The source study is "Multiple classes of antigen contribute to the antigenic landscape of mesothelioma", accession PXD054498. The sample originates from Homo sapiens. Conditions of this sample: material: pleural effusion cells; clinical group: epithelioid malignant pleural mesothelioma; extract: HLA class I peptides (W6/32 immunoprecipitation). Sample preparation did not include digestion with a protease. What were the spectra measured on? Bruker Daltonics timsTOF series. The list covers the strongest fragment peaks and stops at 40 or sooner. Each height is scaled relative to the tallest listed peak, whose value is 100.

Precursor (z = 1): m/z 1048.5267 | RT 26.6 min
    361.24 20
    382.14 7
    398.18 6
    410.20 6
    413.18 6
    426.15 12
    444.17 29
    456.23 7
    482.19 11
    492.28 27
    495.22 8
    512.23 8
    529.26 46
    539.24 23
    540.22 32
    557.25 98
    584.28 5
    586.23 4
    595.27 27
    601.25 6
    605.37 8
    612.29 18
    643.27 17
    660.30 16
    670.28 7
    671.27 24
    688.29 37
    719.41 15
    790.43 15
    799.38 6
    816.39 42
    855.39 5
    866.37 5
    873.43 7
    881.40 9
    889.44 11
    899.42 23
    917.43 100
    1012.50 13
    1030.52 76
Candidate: EEANLMKTL (confident)
Formula: C44H77N11O16S | Bonds covered: 7 of 8 | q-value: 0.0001 | Protein: Tyrosine-protein kinase Lyn (LYN, P07948) | Position in protein: 289-297 | Taxon: Homo sapiens | Observed mass: 1047.519 Da
Ion assignments: 361.24 y(3)+ +KTL; 492.28 y(4)+ +M; 605.37 y(5)+ +L; 719.41 y(6)+ +N; 790.43 y(7)+ +A; 444.17 b(4)+; 557.25 b(5)+ +L; 688.29 b(6)+ +M; 816.39 b(7)+ +K; 917.43 b(8)+ +T; 426.15 b(4)-H2O+; 539.24 b(5)-H2O+; 540.22 b(5)-NH3+; 670.28 b(6)-H2O+; 671.27 b(6)-NH3+; 799.38 b(7)-NH3+; 899.42 b(8)-H2O+; 529.26 a(5)+; 660.30 a(6)+; 889.44 a(8)+; 1030.52 precursor-H2O+